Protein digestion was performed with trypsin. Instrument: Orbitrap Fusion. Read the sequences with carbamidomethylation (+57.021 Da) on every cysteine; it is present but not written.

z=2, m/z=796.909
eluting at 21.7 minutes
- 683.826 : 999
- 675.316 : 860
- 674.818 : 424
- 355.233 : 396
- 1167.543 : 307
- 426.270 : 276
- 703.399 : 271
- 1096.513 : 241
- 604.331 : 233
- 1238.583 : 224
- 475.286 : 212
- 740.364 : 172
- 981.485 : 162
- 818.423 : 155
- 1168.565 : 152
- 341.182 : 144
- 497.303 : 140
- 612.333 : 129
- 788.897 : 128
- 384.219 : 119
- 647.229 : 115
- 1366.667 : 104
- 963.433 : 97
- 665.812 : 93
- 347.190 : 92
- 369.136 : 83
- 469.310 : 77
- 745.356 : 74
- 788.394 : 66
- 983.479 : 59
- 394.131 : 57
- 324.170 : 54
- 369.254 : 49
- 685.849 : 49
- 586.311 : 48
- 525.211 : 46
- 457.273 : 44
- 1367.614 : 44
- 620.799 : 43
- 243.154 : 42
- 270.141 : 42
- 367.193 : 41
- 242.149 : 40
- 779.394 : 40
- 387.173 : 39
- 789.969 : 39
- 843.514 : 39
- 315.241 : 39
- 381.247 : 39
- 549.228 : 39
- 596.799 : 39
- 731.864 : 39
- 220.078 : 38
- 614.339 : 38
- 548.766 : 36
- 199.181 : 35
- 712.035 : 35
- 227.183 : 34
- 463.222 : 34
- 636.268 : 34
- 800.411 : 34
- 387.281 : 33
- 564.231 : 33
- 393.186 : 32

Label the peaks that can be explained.
- a2, 199.181
- internal LQ, 242.149
- b3, 355.233
- internal LQAA, 384.219
- b4, 426.270
- a5, 469.310
- b5, 497.303
- y9 2+, 548.766
- y5, 604.331
- b6, 612.333
- y12-H2O 2+, 674.818
- y12-NH3 2+, 675.316
- y12 2+, 683.826
- y6, 703.399
- y13-NH3 2+, 731.864
- y13 2+, 740.364
- precursor-NH3 2+, 788.394
- y7-H2O, 800.411
- y7, 818.423
- y8, 981.485
- y9, 1096.513
- y10, 1167.543
- y11, 1238.583
- y12, 1366.667

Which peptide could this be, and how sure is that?
LLQAADYDVTKAER, 90%

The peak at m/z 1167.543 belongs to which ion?
The peak at m/z 1167.543 is the ion y10, which here means the last 10 residues (ADYDVTKAER), charge 1+.

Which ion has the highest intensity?
The signal at m/z 683.826 is annotated y12 2+: the last 12 residues (QAADYDVTKAER), charge 2+.

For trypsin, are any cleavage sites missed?
Yes; the enzyme missed 1, after K11.